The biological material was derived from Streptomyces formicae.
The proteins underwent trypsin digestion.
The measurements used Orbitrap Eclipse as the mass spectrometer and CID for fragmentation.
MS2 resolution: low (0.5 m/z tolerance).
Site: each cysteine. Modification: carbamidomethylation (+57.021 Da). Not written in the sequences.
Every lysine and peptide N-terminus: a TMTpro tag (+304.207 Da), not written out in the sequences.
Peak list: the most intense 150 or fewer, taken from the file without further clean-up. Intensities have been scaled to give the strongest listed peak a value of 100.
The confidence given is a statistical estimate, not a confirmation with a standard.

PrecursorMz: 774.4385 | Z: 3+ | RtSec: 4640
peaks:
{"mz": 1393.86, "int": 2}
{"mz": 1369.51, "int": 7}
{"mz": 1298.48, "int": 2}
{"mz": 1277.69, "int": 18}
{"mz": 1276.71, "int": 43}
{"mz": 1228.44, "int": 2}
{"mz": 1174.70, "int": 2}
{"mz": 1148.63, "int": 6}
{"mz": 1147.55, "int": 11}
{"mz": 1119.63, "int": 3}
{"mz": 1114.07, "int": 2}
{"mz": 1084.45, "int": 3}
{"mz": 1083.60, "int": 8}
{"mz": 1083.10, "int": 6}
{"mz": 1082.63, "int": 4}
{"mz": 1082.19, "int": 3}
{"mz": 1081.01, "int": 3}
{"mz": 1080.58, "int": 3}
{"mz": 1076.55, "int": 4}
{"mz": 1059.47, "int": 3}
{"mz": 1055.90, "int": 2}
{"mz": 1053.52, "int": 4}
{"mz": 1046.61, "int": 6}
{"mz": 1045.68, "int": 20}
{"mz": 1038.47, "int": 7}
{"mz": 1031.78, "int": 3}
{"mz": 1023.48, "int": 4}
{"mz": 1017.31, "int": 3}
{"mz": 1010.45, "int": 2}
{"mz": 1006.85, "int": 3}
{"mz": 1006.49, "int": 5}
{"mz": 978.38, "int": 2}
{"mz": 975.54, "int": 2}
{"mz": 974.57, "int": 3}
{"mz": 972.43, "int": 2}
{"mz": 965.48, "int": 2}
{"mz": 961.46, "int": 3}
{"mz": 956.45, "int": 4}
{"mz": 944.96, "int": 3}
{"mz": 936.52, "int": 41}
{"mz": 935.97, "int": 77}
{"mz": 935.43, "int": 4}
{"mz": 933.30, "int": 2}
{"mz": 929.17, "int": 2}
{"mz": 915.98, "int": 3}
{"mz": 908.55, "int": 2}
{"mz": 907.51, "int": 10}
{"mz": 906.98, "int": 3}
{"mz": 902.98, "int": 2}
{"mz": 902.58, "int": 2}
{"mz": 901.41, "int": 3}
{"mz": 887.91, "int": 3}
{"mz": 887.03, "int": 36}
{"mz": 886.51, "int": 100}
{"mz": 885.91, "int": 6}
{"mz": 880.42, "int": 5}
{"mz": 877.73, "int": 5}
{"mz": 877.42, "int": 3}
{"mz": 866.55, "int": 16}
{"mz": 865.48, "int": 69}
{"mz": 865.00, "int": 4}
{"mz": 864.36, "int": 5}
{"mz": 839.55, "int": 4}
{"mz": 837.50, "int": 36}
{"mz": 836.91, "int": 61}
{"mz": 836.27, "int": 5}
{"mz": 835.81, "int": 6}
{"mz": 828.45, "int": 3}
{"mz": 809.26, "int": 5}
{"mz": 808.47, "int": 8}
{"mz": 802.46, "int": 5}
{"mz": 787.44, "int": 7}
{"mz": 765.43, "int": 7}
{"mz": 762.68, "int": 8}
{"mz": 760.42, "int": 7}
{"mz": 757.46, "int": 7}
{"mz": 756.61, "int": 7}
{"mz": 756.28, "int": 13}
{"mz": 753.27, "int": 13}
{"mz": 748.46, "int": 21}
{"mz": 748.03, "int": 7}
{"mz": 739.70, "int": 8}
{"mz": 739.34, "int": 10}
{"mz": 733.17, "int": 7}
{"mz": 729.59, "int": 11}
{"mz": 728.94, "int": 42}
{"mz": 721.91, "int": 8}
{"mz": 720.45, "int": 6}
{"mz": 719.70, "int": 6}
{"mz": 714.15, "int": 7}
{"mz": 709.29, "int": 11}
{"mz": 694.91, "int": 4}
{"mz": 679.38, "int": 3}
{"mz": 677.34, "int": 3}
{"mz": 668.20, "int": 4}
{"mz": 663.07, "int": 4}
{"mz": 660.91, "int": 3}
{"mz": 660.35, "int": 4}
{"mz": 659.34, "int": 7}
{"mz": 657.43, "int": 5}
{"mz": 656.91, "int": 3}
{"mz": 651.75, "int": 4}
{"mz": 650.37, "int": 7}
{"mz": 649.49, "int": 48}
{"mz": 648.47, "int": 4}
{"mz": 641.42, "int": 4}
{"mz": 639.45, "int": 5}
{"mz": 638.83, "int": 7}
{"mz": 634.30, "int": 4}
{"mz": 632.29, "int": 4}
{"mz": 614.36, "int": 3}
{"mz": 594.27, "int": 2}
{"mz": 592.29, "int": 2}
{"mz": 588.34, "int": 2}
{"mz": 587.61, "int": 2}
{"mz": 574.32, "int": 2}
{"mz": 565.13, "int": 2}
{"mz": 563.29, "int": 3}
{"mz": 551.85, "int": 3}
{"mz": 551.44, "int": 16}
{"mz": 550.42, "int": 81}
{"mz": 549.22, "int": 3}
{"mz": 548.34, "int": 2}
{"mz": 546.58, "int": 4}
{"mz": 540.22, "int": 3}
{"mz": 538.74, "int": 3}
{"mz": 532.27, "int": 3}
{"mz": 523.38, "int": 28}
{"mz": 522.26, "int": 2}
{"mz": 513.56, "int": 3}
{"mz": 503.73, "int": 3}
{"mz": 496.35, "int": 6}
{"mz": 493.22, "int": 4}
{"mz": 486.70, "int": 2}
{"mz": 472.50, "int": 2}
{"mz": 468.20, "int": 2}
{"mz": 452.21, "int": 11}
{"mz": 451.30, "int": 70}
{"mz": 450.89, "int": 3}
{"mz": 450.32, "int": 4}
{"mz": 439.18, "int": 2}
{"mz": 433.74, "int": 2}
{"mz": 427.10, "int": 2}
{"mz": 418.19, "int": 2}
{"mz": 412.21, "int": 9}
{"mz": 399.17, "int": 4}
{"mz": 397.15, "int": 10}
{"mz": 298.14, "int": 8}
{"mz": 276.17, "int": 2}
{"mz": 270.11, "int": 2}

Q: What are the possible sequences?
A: VNEAFPGGAEPAEVVVK
Chance of being right: 0.99

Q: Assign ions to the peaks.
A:
ion	m/z
y1	451.30
y2	550.42
y3	649.49
y4	748.46
y7	1045.68
y7++	523.38
y8	1174.70
y12++	728.94
b5	865.48
b8	1076.55
b9	1147.55
b10	1276.71
b14++	836.91
b15++	886.51
b16++	935.97
y1 isotope	452.21
y2 isotope	551.44
y3 isotope	650.37
b5 isotope	866.55
y7 isotope	1046.61
b9 isotope	1148.63
b10 isotope	1277.69

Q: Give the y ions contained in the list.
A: y1, y2, y3, y4, y7, y8 and y12.

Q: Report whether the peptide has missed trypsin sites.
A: Zero.

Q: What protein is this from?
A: SSD domain-containing protein (KY5_6330c, A0A291QIG3), residues 434 to 450.

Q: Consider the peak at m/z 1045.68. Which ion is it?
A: Peak at m/z 1045.68, assigned y7: the last 7 residues (PAEVVVK), charge 1+.